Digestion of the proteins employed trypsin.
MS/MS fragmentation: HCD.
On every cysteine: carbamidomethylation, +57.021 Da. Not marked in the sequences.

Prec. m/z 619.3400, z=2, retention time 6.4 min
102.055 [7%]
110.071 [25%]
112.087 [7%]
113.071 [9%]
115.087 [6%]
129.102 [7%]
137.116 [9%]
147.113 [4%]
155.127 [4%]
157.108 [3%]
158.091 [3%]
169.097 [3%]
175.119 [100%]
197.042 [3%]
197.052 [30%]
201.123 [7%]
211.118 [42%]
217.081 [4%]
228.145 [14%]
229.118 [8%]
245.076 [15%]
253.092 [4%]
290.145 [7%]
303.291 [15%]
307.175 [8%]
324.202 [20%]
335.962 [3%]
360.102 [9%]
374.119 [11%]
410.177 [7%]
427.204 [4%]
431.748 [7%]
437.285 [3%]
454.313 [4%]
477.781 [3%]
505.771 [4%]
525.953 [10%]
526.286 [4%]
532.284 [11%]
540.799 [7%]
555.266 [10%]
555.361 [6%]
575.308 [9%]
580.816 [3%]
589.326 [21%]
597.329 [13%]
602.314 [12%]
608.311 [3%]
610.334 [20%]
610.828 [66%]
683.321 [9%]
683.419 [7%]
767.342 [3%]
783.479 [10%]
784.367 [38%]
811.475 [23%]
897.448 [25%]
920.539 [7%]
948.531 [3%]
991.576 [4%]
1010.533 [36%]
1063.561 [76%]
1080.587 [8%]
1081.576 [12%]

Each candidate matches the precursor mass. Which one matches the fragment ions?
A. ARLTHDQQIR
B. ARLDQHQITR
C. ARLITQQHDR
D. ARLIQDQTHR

Final answer: C, ARLITQQHDR.

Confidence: 99%
Marked peaks: 175.119 y1 | 290.145 y2 | 427.204 y3 | 555.266 y4 | 683.321 y5 | 784.367 y6 | 897.448 y7 | 1010.533 y8 | 505.771 y8++ | 228.145 b2 | 454.313 b4 | 555.361 b5 | 683.419 b6 | 811.475 b7 | 948.531 b8 | 1063.561 b9 | 532.284 b9++ | 157.108 y1-H2O | 158.091 y1-NH3 | 410.177 y3-NH3 | 767.342 y6-NH3 | 575.308 y9-NH3++ | 211.118 b2-NH3 | 324.202 b3-NH3 | 437.285 b4-NH3 | 783.479 a7 | 920.539 a8 | 610.334 prec-H2O++ | 610.828 prec-NH3++ | 253.092 HD internal | 110.071 imm(H) | 112.087 imm(R-NH3)